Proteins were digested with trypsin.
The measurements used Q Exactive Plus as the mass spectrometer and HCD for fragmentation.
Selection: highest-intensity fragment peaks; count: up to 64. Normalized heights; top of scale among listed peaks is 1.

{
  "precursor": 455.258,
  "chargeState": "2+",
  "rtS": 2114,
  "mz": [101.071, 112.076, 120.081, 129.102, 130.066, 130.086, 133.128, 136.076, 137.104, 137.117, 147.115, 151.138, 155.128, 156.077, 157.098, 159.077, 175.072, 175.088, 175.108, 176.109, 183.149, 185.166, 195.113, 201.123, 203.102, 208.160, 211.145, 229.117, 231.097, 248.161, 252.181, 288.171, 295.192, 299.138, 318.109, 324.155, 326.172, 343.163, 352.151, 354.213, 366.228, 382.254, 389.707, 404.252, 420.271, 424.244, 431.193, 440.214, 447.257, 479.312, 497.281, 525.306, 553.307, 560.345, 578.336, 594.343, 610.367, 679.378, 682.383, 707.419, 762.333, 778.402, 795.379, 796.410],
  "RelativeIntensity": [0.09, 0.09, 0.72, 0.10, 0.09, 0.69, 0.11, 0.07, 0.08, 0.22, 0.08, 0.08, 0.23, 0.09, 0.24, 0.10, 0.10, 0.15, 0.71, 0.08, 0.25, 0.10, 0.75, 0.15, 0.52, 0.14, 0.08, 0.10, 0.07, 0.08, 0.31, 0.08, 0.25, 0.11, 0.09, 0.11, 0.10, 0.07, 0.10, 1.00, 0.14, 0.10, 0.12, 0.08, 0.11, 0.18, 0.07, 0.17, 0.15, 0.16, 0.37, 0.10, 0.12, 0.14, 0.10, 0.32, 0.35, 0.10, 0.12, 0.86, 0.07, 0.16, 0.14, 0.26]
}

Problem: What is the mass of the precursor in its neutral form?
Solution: 908.501 Da. Working: subtract the proton mass 1.00728 from the m/z, then multiply by 2.

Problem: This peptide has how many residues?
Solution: Length: 8 residues.

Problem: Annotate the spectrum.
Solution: 155.128 (y1), 382.254 (y3), 497.281 (y4), 610.367 (y5), 707.419 (y6), 354.213 (y6^2), 203.102 (b2), 137.117 (y1-18), 175.108 (a2), 326.172 (int(PID)), 343.163 (int(IDN)), 440.214 (int(PIDN)), 176.109 (a2+i)

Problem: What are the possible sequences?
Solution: TTPIDNLK[Label:13C(6)15N(2)]
Posterior probability: 0.90